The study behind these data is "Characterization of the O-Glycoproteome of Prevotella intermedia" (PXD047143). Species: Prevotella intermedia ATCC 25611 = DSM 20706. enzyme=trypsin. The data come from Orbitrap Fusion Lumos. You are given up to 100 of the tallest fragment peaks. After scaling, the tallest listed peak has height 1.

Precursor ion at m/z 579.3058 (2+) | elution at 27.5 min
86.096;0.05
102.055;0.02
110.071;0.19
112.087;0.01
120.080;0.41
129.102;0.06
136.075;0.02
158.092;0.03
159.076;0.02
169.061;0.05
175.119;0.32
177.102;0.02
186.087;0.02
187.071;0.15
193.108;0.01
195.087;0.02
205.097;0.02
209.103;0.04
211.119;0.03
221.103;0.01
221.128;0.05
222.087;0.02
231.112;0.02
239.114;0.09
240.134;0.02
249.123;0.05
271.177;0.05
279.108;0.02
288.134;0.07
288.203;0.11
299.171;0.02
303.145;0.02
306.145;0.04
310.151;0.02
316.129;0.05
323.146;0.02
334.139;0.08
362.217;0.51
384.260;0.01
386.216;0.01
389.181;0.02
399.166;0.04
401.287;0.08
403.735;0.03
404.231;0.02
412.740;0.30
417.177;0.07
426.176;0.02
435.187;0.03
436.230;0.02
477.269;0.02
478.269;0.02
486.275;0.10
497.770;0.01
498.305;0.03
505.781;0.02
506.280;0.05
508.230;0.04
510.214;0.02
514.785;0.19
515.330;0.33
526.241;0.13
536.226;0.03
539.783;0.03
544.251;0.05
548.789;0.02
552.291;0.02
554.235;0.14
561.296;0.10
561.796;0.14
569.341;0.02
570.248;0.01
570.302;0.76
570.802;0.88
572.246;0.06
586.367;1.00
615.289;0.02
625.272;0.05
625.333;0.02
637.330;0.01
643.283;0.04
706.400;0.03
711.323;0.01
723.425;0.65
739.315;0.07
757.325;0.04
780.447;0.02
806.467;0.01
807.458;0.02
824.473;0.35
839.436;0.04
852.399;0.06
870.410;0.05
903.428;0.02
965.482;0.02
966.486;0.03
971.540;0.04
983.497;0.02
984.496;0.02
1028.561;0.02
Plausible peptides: {"EGFTHANIIR": "99%"}
Modified residues: none | Molecular formula: C51H80N16O15 | Calculated monoisotopic mass: 1156.5989 Da | Error: -1.6 ppm | Matched intensity: 87% | Cleavages seen: 9 of 9 | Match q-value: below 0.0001
Peak annotations: 586.367 -> y5 | 570.802 -> precursor-H2O^2 13C | 570.302 -> precursor-H2O^2 | 723.425 -> y6 | 362.217 -> y6^2 | 120.080 -> immonium F | 824.473 -> y7 | 515.330 -> y4 | 175.119 -> y1 | 412.740 -> y7^2 | 110.071 -> immonium H | 514.785 -> y9^2 | 187.071 -> b2 | 554.235 -> b5-H2O | 288.203 -> y2 | 486.275 -> y8^2 | 239.114 -> internal-TH | 334.139 -> b3 | 401.287 -> y3 | 417.177 -> b4-H2O | 739.315 -> b7-H2O | 852.399 -> b8-H2O | 572.246 -> b5 | 870.410 -> b8 | 221.128 -> internal-FT-CO | 625.272 -> b6-H2O | 86.096 -> immonium L/I | 249.123 -> internal-FT | 316.129 -> b3-H2O | 544.251 -> a5 | 271.177 -> y2-NH3 | 169.061 -> b2-H2O | 643.283 -> b6 | 209.103 -> internal-HA | 971.540 -> y8 | 757.325 -> b7 | 306.145 -> a3 | 706.400 -> y6-NH3 | 211.119 -> internal-TH-CO | 435.187 -> b4 | 403.735 -> y7-H2O^2 | 158.092 -> y1-NH3 | 498.305 -> y4-NH3 | 102.055 -> a1 | 436.230 -> internal-HANI | 615.289 -> a6 | 505.781 -> y9-H2O^2 | 310.151 -> internal-THA | 159.076 -> a2 | 404.231 -> y7-NH3^2 | 965.482 -> b9-H2O | 983.497 -> b9 | 299.171 -> internal-ANI | 1028.561 -> y9 | 177.102 -> internal-GF-CO | 323.146 -> internal-HAN | 231.112 -> internal-FT-H2O | 205.097 -> internal-GF | 569.341 -> y5-NH3 | 186.087 -> internal-AN | 477.269 -> y8-H2O^2 | 384.260 -> y3-NH3 | 221.103 -> internal-TH-H2O | 806.467 -> y7-H2O | 112.087 -> immonium R-NH3